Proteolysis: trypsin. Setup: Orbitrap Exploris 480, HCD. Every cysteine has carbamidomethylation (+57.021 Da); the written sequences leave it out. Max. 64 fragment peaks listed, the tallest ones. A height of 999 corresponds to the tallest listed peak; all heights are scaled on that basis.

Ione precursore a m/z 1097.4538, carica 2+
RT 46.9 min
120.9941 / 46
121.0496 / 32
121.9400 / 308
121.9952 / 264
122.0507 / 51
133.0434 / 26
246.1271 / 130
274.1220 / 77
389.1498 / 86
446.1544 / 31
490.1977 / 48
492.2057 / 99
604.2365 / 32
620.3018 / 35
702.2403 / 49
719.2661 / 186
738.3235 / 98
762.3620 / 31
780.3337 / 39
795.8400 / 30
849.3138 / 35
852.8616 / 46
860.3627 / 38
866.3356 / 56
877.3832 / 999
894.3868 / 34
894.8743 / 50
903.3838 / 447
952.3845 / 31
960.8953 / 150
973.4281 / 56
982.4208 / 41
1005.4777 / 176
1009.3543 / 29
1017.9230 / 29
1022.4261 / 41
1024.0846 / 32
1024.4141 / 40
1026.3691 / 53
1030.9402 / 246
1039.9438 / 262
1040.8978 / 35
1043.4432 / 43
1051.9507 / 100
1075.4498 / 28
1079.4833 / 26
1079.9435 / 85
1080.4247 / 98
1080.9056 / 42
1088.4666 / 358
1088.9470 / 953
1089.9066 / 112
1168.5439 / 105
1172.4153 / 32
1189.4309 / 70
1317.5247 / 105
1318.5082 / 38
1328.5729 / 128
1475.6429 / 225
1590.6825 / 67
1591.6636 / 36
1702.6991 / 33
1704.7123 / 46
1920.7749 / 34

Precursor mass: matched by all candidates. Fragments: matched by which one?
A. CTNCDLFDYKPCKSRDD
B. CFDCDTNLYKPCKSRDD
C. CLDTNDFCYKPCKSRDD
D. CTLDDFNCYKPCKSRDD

C: CLDTNDFCYKPCKSRDD. b and y ions matched: 12 for A, 12 for B, 28 for C and 17 for D.

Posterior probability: 99%
Ions assigned: {"y4": 492.2057, "y5": 620.3018, "y6": 780.3337, "y7": 877.3832, "y8": 1005.4777, "y9": 1168.5439, "y10": 1328.5729, "y11": 1475.6429, "y11^2": 738.3235, "y12": 1590.6825, "y12^2": 795.8400, "y13": 1704.7123, "y13^2": 852.8616, "y14^2": 903.3838, "y15": 1920.7749, "y15^2": 960.8953, "b2": 274.1220, "b3": 389.1498, "b4": 490.1977, "b5": 604.2365, "b6": 719.2661, "b7": 866.3356, "b8": 1026.3691, "b9": 1189.4309, "b10": 1317.5247, "b13": 1702.6991, "b15^2": 973.4281, "b16^2": 1030.9402, "y7-NH3": 860.3627, "y14-H2O^2": 894.3868, "y14-NH3^2": 894.8743, "y15-NH3^2": 952.3845, "b6-NH3": 702.2403, "b7-NH3": 849.3138, "b9-NH3": 1172.4153, "b16-NH3^2": 1022.4261, "a1": 133.0434, "a2": 246.1271, "parent-NH3^2": 1088.9470, "int. DTND": 446.1544}